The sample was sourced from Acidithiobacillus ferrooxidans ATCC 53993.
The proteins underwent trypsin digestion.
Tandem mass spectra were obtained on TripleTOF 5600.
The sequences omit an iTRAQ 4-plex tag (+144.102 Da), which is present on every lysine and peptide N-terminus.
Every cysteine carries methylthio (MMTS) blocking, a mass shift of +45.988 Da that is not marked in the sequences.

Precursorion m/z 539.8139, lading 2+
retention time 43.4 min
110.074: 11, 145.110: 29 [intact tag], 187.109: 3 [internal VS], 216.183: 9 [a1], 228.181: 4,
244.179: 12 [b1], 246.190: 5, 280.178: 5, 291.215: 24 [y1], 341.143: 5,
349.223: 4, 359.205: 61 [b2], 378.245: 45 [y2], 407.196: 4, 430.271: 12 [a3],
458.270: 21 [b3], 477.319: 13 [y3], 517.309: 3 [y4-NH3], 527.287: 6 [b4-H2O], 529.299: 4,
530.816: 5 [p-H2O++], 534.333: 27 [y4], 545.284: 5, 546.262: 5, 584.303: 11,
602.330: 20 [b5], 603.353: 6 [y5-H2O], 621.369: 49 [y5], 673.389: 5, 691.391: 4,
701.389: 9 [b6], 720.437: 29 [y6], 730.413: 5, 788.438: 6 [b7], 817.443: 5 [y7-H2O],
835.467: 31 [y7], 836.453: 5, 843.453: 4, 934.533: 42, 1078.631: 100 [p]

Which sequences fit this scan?
VDVSGVSK
Certainty: 99%
Could also be: n/a

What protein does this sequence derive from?
Large ribosomal subunit protein uL3 (rplC, B5ELX9), residues 108 to 115.

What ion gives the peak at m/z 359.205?
m/z 359.205 is assigned as b2, that is, the first 2 residues (VD), charge 1+.

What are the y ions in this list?
y1, y2, y3, y4, y5, y6 and y7.